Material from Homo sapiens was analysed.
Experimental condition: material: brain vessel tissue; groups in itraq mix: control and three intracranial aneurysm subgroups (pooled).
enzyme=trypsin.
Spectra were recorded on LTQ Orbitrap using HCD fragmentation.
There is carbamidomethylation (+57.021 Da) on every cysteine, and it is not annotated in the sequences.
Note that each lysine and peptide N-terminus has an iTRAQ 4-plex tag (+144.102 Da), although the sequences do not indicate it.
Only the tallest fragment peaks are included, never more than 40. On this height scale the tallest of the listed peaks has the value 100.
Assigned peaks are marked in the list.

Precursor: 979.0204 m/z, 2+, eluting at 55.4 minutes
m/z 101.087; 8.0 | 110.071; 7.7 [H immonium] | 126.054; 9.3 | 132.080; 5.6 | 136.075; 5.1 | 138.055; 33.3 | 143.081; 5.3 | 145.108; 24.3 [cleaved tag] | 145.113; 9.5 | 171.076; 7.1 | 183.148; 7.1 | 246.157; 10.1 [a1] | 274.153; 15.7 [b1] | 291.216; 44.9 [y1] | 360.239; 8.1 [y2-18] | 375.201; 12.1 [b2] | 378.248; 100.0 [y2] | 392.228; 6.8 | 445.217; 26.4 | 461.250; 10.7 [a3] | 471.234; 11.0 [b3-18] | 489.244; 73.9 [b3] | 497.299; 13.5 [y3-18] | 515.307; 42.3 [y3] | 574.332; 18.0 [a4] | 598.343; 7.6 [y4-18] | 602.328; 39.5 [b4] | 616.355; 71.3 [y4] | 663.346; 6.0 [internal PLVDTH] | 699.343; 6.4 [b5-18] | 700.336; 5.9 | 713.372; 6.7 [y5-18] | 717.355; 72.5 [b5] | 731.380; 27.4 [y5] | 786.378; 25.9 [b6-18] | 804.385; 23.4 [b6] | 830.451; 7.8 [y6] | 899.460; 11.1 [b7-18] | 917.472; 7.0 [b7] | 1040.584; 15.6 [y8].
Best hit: ETNLDSLPLVDTHSK
Confidence: almost certain, 99%
Mods: only the fixed ones; Formula: C79[13C]6H141N21[15N]2O29; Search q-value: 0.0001; From protein: Vimentin (VIM, P08670); Position in protein: 425-439; Organism: Homo sapiens; Order taken from the database: P8-L9